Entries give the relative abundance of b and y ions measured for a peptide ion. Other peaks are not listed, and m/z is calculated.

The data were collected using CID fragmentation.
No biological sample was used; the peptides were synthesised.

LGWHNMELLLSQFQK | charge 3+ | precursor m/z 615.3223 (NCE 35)
247.629 (Intensität 1) (b4^2)
275.171 (Intensität 3) (y2)
319.169 (Intensität 2) (y5^2)
357.192 (Intensität 1) (b3)
370.171 (Intensität 1) (b6^2)
375.711 (Intensität 13) (y6^2)
422.240 (Intensität 14) (y3)
432.253 (Intensität 8) (y7^2)
434.692 (Intensität 6) (b7^2)
488.795 (Intensität 5) (y8^2)
491.234 (Intensität 33) (b8^2)
494.251 (Intensität 1) (b4)
547.776 (Intensität 83) (b9^2)
550.298 (Intensität 21) (y4)
553.316 (Intensität 1) (y9^2)
604.318 (Intensität 60) (b10^2)
637.330 (Intensität 91) (y5)
647.834 (Intensität 14) (b11^2)
711.864 (Intensität 17) (b12^2)
739.334 (Intensität 1) (b6)
744.387 (Intensität 1) (y12^2)
750.414 (Intensität 67) (y6)
785.398 (Intensität 18) (b13^2)
837.427 (Intensität 1) (y13^2)
849.427 (Intensität 100) (b14^2)
863.499 (Intensität 12) (y7)
865.938 (Intensität 1) (y14^2)
868.377 (Intensität 9) (b7)
976.583 (Intensität 3) (y8)
981.461 (Intensität 23) (b8)
1094.545 (Intensität 19) (b9)
1105.625 (Intensität 1) (y9)
1207.629 (Intensität 2) (b10)
1294.661 (Intensität 1) (b11)
1422.720 (Intensität 1) (b12)

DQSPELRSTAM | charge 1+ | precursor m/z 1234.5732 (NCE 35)
409.175 (Intensität 1) (y4)
428.178 (Intensität 1) (b4)
557.220 (Intensität 1) (b5)
565.276 (Intensität 1) (y5)
670.304 (Intensität 1) (b6)
678.360 (Intensität 20) (y6)
807.403 (Intensität 1) (y7)
826.405 (Intensität 4) (b7)
904.456 (Intensität 7) (y8)
913.437 (Intensität 1) (b8)
991.488 (Intensität 5) (y9)
1014.485 (Intensität 2) (b9)
1085.522 (Intensität 5) (b10)
1119.546 (Intensität 100) (y10)

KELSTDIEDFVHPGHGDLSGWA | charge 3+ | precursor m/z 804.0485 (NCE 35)
229.634 (Intensität 1) (b4^2)
258.145 (Intensität 1) (b2)
276.134 (Intensität 3) (y2)
280.158 (Intensität 1) (b5^2)
333.156 (Intensität 2) (y3)
371.229 (Intensität 1) (b3)
394.213 (Intensität 2) (b7^2)
420.188 (Intensität 2) (y4)
450.204 (Intensität 1) (y9^2)
458.261 (Intensität 1) (b4)
516.248 (Intensität 2) (b9^2)
533.272 (Intensität 2) (y5)
559.309 (Intensität 2) (b5)
567.260 (Intensität 4) (y11^2)
589.782 (Intensität 2) (b10^2)
639.317 (Intensität 2) (b11^2)
648.299 (Intensität 6) (y6)
674.336 (Intensität 7) (b6)
690.328 (Intensität 8) (y13^2)
705.320 (Intensität 3) (y7)
707.846 (Intensität 21) (b12^2)
747.842 (Intensität 7) (y14^2)
756.372 (Intensität 5) (b13^2)
784.883 (Intensität 3) (b14^2)
787.420 (Intensität 9) (b7)
812.363 (Intensität 1) (y15^2)
842.379 (Intensität 2) (y8)
853.413 (Intensität 9) (b15^2)
868.905 (Intensität 3) (y16^2)
881.923 (Intensität 3) (b16^2)
899.401 (Intensität 2) (y9)
916.462 (Intensität 3) (b8)
926.418 (Intensität 4) (y17^2)
939.437 (Intensität 17) (b17^2)
976.942 (Intensität 3) (y18^2)
995.979 (Intensität 14) (b18^2)
996.453 (Intensität 36) (y10)
1020.458 (Intensität 8) (y19^2)
1031.489 (Intensität 14) (b9)
1039.495 (Intensität 17) (b19^2)
1068.006 (Intensität 100) (b20^2)
1077.000 (Intensität 13) (y20^2)
1133.512 (Intensität 9) (y11)
1141.522 (Intensität 24) (y21^2)
1161.045 (Intensität 2) (b21^2)
1178.558 (Intensität 4) (b10)
1232.581 (Intensität 1) (y12)
1277.626 (Intensität 8) (b11)
1379.649 (Intensität 1) (y13)
1414.685 (Intensität 2) (b12)
1494.676 (Intensität 1) (y14)
1511.738 (Intensität 1) (b13)
1568.759 (Intensität 1) (b14)
1623.719 (Intensität 1) (y15)
1736.803 (Intensität 1) (y16)
1877.866 (Intensität 1) (b17)

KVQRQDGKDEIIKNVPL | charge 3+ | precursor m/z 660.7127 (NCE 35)
228.171 (Intensität 1) (b2)
229.155 (Intensität 12) (y2)
320.698 (Intensität 1) (b5^2)
328.223 (Intensität 2) (y3)
342.226 (Intensität 1) (y6^2)
356.229 (Intensität 1) (b3)
378.212 (Intensität 2) (b6^2)
442.266 (Intensität 1) (y4)
463.289 (Intensität 1) (y8^2)
470.770 (Intensität 7) (b8^2)
512.330 (Intensität 4) (b4)
528.283 (Intensität 6) (b9^2)
570.361 (Intensität 3) (y5)
584.850 (Intensität 9) (y10^2)
592.805 (Intensität 7) (b10^2)
613.361 (Intensität 6) (y11^2)
640.389 (Intensität 2) (b5)
649.347 (Intensität 9) (b11^2)
670.875 (Intensität 1) (y12^2)
683.445 (Intensität 3) (y6)
705.889 (Intensität 9) (b12^2)
734.904 (Intensität 1) (y13^2)
755.416 (Intensität 11) (b6)
769.936 (Intensität 4) (b13^2)
796.529 (Intensität 2) (y7)
812.437 (Intensität 4) (b7)
876.492 (Intensität 100) (b15^2)
876.984 (Intensität 100) (y15^2)
925.018 (Intensität 1) (b16^2)
925.572 (Intensität 5) (y8)
926.518 (Intensität 4) (y16^2)
940.532 (Intensität 1) (b8)
1040.599 (Intensität 1) (y9)
1055.559 (Intensität 1) (b9)
1168.694 (Intensität 1) (y10)
1184.602 (Intensität 1) (b10)
1225.715 (Intensität 1) (y11)
1297.686 (Intensität 1) (b11)
1410.770 (Intensität 1) (b12)
1624.902 (Intensität 1) (y14)

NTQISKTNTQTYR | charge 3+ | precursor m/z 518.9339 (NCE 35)
175.119 (Intensität 3) (y1)
216.098 (Intensität 12) (b2)
220.119 (Intensität 1) (y3^2)
284.148 (Intensität 2) (y4^2)
334.672 (Intensität 3) (y5^2)
336.687 (Intensität 1) (b6^2)
338.182 (Intensität 2) (y2)
344.156 (Intensität 9) (b3)
387.211 (Intensität 2) (b7^2)
391.693 (Intensität 3) (y6^2)
439.230 (Intensität 11) (y3)
442.217 (Intensität 4) (y7^2)
444.233 (Intensität 5) (b8^2)
457.241 (Intensität 21) (b4)
506.265 (Intensität 8) (y8^2)
544.273 (Intensität 6) (b5)
549.781 (Intensität 55) (y9^2)
558.786 (Intensität 3) (b10^2)
567.289 (Intensität 7) (y4)
606.323 (Intensität 50) (y10^2)
609.310 (Intensität 2) (b11^2)
668.336 (Intensität 4) (y5)
670.352 (Intensität 100) (y11^2)
672.367 (Intensität 3) (b6)
690.841 (Intensität 5) (b12^2)
720.876 (Intensität 3) (y12^2)
773.415 (Intensität 2) (b7)
782.379 (Intensität 2) (y6)
883.427 (Intensität 1) (y7)
887.458 (Intensität 2) (b8)
988.506 (Intensität 1) (b9)
1380.675 (Intensität 1) (b12)

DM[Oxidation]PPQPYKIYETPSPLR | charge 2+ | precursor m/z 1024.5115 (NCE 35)
360.122 (Intensität 1) (b3)
385.256 (Intensität 1) (y3)
472.288 (Intensität 1) (y4)
481.751 (Intensität 1) (y8^2)
487.226 (Intensität 1) (b8^2)
538.293 (Intensität 1) (y9^2)
569.341 (Intensität 3) (y5)
585.234 (Intensität 2) (b5)
602.340 (Intensität 1) (y10^2)
625.300 (Intensität 1) (b10^2)
670.388 (Intensität 14) (y6)
682.286 (Intensität 1) (b6)
683.872 (Intensität 1) (y11^2)
689.821 (Intensität 1) (b11^2)
732.398 (Intensität 2) (y12^2)
740.345 (Intensität 1) (b12^2)
796.428 (Intensität 1) (y13^2)
799.431 (Intensität 2) (y7)
832.387 (Intensität 1) (b14^2)
844.954 (Intensität 4) (y14^2)
845.350 (Intensität 4) (b7)
880.914 (Intensität 1) (b15^2)
937.456 (Intensität 1) (b16^2)
962.494 (Intensität 9) (y8)
966.998 (Intensität 100) (y16^2)
1075.578 (Intensität 6) (y9)
1086.529 (Intensität 2) (b9)
1203.673 (Intensität 3) (y10)
1366.737 (Intensität 1) (y11)
1378.635 (Intensität 6) (b11)
1463.789 (Intensität 18) (y12)
1479.682 (Intensität 1) (b12)
1576.735 (Intensität 1) (b13)
1688.901 (Intensität 4) (y14)
1785.953 (Intensität 3) (y15)
1873.904 (Intensität 1) (b16)

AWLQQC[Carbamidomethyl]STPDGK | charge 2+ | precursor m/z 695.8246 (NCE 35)
204.134 (Intensität 6) (y2)
258.124 (Intensität 33) (b2)
319.161 (Intensität 4) (y3)
371.208 (Intensität 19) (b3)
416.214 (Intensität 100) (y4)
446.695 (Intensität 1) (y8^2)
499.266 (Intensität 14) (b4)
510.724 (Intensität 5) (y9^2)
517.262 (Intensität 28) (y5)
567.266 (Intensität 71) (y10^2)
604.294 (Intensität 33) (y6)
627.325 (Intensität 15) (b5)
660.306 (Intensität 51) (y11^2)
764.324 (Intensität 42) (y7)
787.356 (Intensität 19) (b6)
874.388 (Intensität 16) (b7)
892.383 (Intensität 49) (y8)
975.435 (Intensität 59) (b8)
1020.441 (Intensität 53) (y9)
1072.488 (Intensität 1) (b9)
1133.526 (Intensität 43) (y10)
1187.515 (Intensität 13) (b10)
1244.536 (Intensität 8) (b11)

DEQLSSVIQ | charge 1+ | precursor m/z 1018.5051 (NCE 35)
359.229 (Intensität 1) (y3)
373.135 (Intensität 3) (b3)
446.261 (Intensität 2) (y4)
486.219 (Intensität 6) (b4)
533.293 (Intensität 4) (y5)
573.251 (Intensität 7) (b5)
646.377 (Intensität 4) (y6)
660.284 (Intensität 5) (b6)
759.352 (Intensität 64) (b7)
774.436 (Intensität 4) (y7)
872.436 (Intensität 100) (b8)
903.478 (Intensität 1) (y8)

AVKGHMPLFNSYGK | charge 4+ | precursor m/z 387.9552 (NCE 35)
147.113 (Intensität 9) (y1)
150.108 (Intensität 1) (b3^2)
165.101 (Intensität 1) (b5^3)
171.113 (Intensität 11) (b2)
184.102 (Intensität 4) (y3^2)
204.134 (Intensität 41) (y2)
227.618 (Intensität 10) (y4^2)
241.132 (Intensität 2) (b7^3)
247.148 (Intensität 10) (b5^2)
284.640 (Intensität 8) (y5^2)
299.208 (Intensität 7) (b3)
312.668 (Intensität 30) (b6^2)
327.849 (Intensität 9) (b9^3)
356.229 (Intensität 10) (b4)
358.174 (Intensität 5) (y6^2)
361.194 (Intensität 9) (b7^2)
365.864 (Intensität 56) (b10^3)
367.198 (Intensität 60) (y3)
414.716 (Intensität 2) (y7^2)
417.736 (Intensität 100) (b8^2)
449.229 (Intensität 19) (b12^3)
460.236 (Intensität 29) (y12^3)
463.243 (Intensität 6) (y8^2)
468.236 (Intensität 10) (b13^3)
491.271 (Intensität 38) (b9^2)
493.259 (Intensität 42) (y13^3)
493.288 (Intensität 42) (b5)
548.292 (Intensität 94) (b10^2)
568.273 (Intensität 7) (y5)
591.808 (Intensität 11) (b11^2)
597.292 (Intensität 1) (y10^2)
624.329 (Intensität 6) (b6)
673.340 (Intensität 1) (b12^2)
701.850 (Intensität 1) (b13^2)
715.341 (Intensität 1) (y6)
721.381 (Intensität 1) (b7)
828.425 (Intensität 1) (y7)
834.465 (Intensität 1) (b8)
925.478 (Intensität 1) (y8)
981.534 (Intensität 1) (b9)